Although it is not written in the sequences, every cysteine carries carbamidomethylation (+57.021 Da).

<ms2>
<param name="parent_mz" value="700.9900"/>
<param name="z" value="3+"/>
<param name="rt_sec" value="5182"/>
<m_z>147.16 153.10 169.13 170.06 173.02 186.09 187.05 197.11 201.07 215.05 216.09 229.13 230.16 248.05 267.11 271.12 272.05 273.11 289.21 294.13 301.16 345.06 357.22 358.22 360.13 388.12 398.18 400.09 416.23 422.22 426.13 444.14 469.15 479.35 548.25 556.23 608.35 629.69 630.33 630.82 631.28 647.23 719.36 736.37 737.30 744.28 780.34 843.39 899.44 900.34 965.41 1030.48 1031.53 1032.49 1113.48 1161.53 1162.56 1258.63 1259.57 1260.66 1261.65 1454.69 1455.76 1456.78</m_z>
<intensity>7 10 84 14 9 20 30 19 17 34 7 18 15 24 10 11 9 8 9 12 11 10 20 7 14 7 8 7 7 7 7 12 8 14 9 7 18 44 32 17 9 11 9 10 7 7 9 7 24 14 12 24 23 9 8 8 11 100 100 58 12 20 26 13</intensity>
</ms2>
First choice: VDGQSCPVPMMYQEGKFK 0.99
PTMs: only the fixed ones | Calculated mass: 2099.9479 Da | Intensity explained: 37% | Bonds covered: 14 of 17 | Protein's organism: Mus musculus | Measured neutral mass: 2099.948 Da | Order taken from the database: V1-D2, G3-Q4, S5-C6
Peak assignments: y1 = 147.16 | a2 = 187.05 | b2-H2O = 197.11 | b2 = 215.05 | y2 = 294.13 | y9(3+) = 388.12 | b4 = 400.09 | y3 = 422.22 | b5-H2O = 469.15 | y4 = 479.35 | y5 = 608.35 | y10(2+) or y16(3+) = 629.69 | b6 = 647.23 | y6 = 736.37 | b7 = 744.28 | b8 = 843.39 | y7 = 899.44 | y7 isotope = 900.34 | y8 = 1030.48 | y9 = 1161.53 | y10 = 1258.63 | y12 = 1454.69

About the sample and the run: Sample: Mus musculus. Proteins were cut into peptides with trypsin. Fragment masses are of low resolution, good to about 0.5 m/z.